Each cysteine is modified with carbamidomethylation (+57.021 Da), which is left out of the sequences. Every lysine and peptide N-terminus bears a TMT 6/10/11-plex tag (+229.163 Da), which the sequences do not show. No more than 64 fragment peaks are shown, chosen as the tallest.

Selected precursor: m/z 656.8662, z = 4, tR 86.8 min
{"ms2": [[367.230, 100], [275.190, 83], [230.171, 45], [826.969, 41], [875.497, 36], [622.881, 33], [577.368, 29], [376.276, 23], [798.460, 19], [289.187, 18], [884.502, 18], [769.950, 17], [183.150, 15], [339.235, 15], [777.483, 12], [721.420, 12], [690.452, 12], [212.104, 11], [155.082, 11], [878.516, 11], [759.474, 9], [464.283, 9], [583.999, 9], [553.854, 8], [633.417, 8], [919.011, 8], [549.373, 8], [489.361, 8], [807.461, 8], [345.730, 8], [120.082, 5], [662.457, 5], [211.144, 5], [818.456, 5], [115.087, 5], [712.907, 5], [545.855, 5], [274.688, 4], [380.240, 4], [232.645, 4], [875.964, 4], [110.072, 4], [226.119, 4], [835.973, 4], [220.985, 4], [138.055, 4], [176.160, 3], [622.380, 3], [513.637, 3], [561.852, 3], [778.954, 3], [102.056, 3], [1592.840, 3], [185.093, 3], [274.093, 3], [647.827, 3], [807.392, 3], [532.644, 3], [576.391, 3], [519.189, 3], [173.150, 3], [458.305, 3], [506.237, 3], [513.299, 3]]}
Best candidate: HPLLSPGGPQS[Phospho]PLRGSTGSLK, tentative, 60% / HPLLS[Phospho]PGGPQSPLRGSTGSLK, tentative, 40%
These differ only in where the modification sits.
Source protein: Calmodulin-regulated spectrin-associated protein 3 (Camsap3, Q80VC9)
Protein positions: 358-378
Species: Mus musculus
Precursor neutral mass: 2623.436 Da
Identified fragments (first sequence): 110.072 -> imm(H); 155.082 -> int(PG); 183.150 -> int(PL-CO); 185.093 -> int(SP); 211.144 -> int(PL); 212.104 -> int(PGG); 226.119 -> int(PQ); 230.171 -> whole tag; 232.645 -> b2++; 289.187 -> b3++; 339.235 -> a1; 345.730 -> b4++; 367.230 -> b1; 376.276 -> y1; 380.240 -> b5-H2O++; 464.283 -> b2; 489.361 -> y2; 549.373 -> a3; 576.391 -> y3; 577.368 -> b3; 622.881 -> y10++; 633.417 -> y4; 662.457 -> a4; 690.452 -> b4; 721.420 -> y12-H3PO4++; 759.474 -> b5-H2O; 769.950 -> y13-H3PO4++; 777.483 -> b5; 798.460 -> y14-H3PO4++; 826.969 -> y15-H3PO4++; 875.497 -> y16-H3PO4++; 875.964 -> y15++; 878.516 -> y7; 919.011 -> y17-H3PO4++

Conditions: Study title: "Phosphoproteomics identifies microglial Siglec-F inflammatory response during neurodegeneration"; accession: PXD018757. This one is from Mus musculus. The sample: method: TMT labelled, phosphopeptide enrichment, LC-MS/MS. Digestion protease: trypsin. Frag. method: HCD.